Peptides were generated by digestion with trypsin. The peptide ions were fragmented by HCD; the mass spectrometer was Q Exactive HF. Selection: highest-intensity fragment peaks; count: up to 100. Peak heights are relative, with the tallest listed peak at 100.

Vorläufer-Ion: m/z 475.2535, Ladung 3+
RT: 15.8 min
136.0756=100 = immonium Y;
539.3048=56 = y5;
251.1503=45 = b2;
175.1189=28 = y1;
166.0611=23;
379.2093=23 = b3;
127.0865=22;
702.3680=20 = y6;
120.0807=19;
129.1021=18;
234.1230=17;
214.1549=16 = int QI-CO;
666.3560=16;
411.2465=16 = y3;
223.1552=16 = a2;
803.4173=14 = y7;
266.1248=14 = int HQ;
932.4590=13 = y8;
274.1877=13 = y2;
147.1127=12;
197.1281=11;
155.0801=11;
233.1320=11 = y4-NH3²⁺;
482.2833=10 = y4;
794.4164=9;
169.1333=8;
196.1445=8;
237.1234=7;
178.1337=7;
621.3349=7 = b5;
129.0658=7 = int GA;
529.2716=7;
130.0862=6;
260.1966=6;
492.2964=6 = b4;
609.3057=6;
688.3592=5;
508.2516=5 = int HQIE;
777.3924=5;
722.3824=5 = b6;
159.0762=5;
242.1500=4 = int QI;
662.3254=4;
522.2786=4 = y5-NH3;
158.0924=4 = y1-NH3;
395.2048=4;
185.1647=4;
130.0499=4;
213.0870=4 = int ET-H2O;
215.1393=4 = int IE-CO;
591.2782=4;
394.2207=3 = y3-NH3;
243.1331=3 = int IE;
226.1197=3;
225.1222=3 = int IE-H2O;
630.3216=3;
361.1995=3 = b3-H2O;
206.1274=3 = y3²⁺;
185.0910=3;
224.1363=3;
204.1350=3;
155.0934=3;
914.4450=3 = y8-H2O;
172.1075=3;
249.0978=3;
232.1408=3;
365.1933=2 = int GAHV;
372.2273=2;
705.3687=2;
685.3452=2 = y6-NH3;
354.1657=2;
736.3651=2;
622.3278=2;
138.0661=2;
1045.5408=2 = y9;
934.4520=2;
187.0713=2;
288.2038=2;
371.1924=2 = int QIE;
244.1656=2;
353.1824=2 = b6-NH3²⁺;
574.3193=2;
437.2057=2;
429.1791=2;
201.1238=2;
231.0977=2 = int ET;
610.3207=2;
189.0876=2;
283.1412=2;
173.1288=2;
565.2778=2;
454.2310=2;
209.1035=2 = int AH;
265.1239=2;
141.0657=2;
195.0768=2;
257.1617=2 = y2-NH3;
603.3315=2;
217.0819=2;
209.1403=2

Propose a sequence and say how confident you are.
LHQIETYGAHVR (prob. 0.99)

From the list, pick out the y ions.
y1, y2, y3, y4, y5, y6, y7, y8 and y9.

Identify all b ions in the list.
b2, b3, b4, b5 and b6.